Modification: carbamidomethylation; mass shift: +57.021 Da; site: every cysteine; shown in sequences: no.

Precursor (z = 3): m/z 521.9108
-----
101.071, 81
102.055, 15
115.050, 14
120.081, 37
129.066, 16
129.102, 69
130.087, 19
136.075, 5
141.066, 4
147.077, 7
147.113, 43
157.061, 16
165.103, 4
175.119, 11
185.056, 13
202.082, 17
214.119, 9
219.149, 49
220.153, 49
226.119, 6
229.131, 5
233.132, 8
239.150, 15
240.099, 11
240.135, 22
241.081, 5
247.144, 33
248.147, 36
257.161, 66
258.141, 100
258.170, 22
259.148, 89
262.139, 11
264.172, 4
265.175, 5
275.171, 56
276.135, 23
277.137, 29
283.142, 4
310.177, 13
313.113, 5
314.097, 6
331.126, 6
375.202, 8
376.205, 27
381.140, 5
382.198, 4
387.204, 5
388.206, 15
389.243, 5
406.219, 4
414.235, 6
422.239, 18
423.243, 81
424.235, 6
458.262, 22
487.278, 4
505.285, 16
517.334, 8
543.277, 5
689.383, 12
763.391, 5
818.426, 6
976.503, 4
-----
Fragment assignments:
mz,ion
101.071,imm(Q)
102.055,imm(E)
129.102,y1-H2O
130.087,y1-NH3
147.113,y1
185.056,b2-NH3
202.082,b2
313.113,b3-H2O
314.097,b3-NH3
331.126,b3
389.243,y3
517.334,y4
689.383,y6
818.426,y7
976.503,y9
Leading candidate: SNEQEGTEGDKIEK
Est. probability: 0.99
Could also be: none close
PTMs: none | Formula: C62H102N18O29 | Calculated mass: 1562.7060 Da | Precursor mass error: +2.9 ppm | Explained intensity: 23% | Bonds covered: 8 of 13 | Observed mass: 1562.711 Da | Order not shown by the fragments: S1-N2, Q4-E5, G6-T7, G9-D10, I12-E13

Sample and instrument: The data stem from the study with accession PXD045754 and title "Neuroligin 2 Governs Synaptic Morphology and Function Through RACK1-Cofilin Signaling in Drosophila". organism=Drosophila melanogaster. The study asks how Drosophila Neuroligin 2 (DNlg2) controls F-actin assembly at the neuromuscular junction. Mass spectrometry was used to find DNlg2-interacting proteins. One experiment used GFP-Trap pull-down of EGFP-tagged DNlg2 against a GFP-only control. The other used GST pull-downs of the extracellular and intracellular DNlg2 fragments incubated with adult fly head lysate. The sample: extract: affinity pull-down. Cleaved with trypsin. Instrument used: Q Exactive. Fragmentation used: HCD.